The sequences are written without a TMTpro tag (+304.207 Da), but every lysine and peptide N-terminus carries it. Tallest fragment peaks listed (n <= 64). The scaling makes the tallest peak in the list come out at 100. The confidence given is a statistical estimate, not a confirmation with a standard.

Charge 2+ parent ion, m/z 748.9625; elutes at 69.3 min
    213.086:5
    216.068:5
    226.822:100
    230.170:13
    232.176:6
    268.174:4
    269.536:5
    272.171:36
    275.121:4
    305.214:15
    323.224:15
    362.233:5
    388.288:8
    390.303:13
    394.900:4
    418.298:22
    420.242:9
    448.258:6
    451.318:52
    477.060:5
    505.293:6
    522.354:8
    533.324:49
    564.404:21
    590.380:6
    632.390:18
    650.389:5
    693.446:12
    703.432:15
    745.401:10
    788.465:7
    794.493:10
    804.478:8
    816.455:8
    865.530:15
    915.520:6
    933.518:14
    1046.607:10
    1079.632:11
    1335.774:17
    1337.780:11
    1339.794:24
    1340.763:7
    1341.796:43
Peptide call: IN(deam)VATELK
P(correct): 98%
Mods: deamidation on N2; Chemical formula: C55[13C]14H119N11[15N]4O20; Theoretical neutral mass: 1495.9107 Da; Mass error: -0.2 ppm; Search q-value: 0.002; Neutral mass: 1495.910 Da; Residues whose order the peaks leave open: none
Assignments:
    213.086:5 = n/a
    216.068:5 = n/a
    226.822:100 = n/a
    230.170:13 = n/a
    232.176:6 = n/a
    268.174:4 = n/a
    269.536:5 = n/a
    272.171:36 = n/a
    275.121:4 = n/a
    305.214:15 = cleaved tag
    323.224:15 = n/a
    362.233:5 = n/a
    388.288:8 = n/a
    390.303:13 = a(1)+
    394.900:4 = n/a
    418.298:22 = b(1)+
    420.242:9 = n/a
    448.258:6 = n/a
    451.318:52 = y(1)+
    477.060:5 = n/a
    505.293:6 = n/a
    522.354:8 = n/a
    533.324:49 = b(2)+
    564.404:21 = y(2)+
    590.380:6 = n/a
    632.390:18 = b(3)+
    650.389:5 = n/a
    693.446:12 = y(3)+
    703.432:15 = b(4)+
    745.401:10 = n/a
    788.465:7 = n/a
    794.493:10 = y(4)+
    804.478:8 = b(5)+
    816.455:8 = n/a
    865.530:15 = y(5)+
    915.520:6 = n/a
    933.518:14 = b(6)+
    1046.607:10 = b(7)+
    1079.632:11 = y(7)+
    1335.774:17 = n/a
    1337.780:11 = n/a
    1339.794:24 = n/a
    1340.763:7 = n/a
    1341.796:43 = n/a

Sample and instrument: For digestion, trypsin was used. Tandem mass spectra were obtained on Orbitrap Fusion Lumos.